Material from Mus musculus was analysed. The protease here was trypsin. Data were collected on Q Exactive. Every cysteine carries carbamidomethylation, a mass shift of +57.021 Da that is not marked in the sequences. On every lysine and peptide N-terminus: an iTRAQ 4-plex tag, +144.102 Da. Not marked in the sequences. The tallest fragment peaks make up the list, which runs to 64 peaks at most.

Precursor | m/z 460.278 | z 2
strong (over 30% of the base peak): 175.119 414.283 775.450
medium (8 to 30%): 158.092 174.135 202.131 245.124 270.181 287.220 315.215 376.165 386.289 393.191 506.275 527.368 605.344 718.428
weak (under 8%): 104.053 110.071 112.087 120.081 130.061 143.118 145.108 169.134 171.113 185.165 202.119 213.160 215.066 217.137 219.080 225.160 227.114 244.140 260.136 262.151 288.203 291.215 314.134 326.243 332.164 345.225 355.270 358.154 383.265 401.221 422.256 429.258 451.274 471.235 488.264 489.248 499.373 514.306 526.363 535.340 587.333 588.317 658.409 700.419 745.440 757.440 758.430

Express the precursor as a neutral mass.
918.541 Da, calculated as (m/z − 1.00728) × 2.

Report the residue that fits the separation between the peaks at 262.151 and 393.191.
The interval measures 131.040 and matches methionine (M), residue mass 131.040.

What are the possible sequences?
GLVLMSR (99%)

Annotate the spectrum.
Imm-M 104.053
Imm-R-NH3 112.087
tag ion 145.108
y1-NH3 158.092
a1 174.135
y1 175.119
int LV-CO 185.165
b1 202.131
int LV 213.160
int MS 219.080
y2-H2O 244.140
y2-NH3 245.124
y2 262.151
a2 287.220
b2 315.215
int LVL 326.243
int LMS 332.164
y3-NH3 376.165
a3 386.289
y3 393.191
b3 414.283
precursor-H2O^2+ 451.274
y4-H2O 488.264
y4-NH3 489.248
a4 499.373
y4 506.275
b4 527.368
y5-H2O 587.333
y5-NH3 588.317
y5 605.344
b5 658.409
y6-H2O 700.419
y6 718.428
b6 745.440